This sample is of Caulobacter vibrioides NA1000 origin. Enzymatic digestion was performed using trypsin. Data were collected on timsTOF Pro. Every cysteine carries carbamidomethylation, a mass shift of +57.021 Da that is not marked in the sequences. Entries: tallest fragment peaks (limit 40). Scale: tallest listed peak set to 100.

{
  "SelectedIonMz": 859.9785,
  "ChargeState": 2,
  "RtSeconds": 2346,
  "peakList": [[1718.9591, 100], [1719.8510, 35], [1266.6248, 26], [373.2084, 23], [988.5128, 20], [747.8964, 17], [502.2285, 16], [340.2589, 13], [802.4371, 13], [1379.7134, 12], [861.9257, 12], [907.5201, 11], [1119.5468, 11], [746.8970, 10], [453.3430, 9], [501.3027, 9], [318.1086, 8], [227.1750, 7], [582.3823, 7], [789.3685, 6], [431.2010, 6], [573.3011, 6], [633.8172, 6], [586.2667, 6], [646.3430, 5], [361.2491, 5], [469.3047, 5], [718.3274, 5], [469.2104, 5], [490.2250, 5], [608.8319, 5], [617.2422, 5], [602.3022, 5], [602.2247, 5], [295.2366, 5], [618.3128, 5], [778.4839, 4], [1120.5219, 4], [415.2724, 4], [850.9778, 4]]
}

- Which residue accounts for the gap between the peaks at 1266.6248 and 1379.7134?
  That is a gap of 113.0886, so it matches leucine or isoleucine (L/I) (residue mass 113.0841).

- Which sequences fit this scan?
  1) LILIEDDEKFAATLK - confident

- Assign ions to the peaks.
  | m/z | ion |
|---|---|
| 1718.9591 | prec |
| 1266.6248 | y(11) |
| 340.2589 | b(3) |
| 1379.7134 | y(12) |
| 907.5201 | y(8) |
| 1119.5468 | y(10)-H2O |
| 746.8970 | y(13)²⁺ |
| 453.3430 | b(4) |
| 227.1750 | b(2) |
| 582.3823 | b(5) |
| 633.8172 | y(11)²⁺ |
| 361.2491 | y(3) |
| 469.3047 | internal ILIE |
| 608.8319 | b(10)²⁺ |
| 778.4839 | y(7) |
| 850.9778 | prec-H2O²⁺ |
Another precursor seems to contribute: GEMLAVMGELGMKPEK, charge 2, m/z 860.43; its peaks: y(3) 373.2084, y(4) 501.3027, b(8) 789.3685, y(9) 988.5128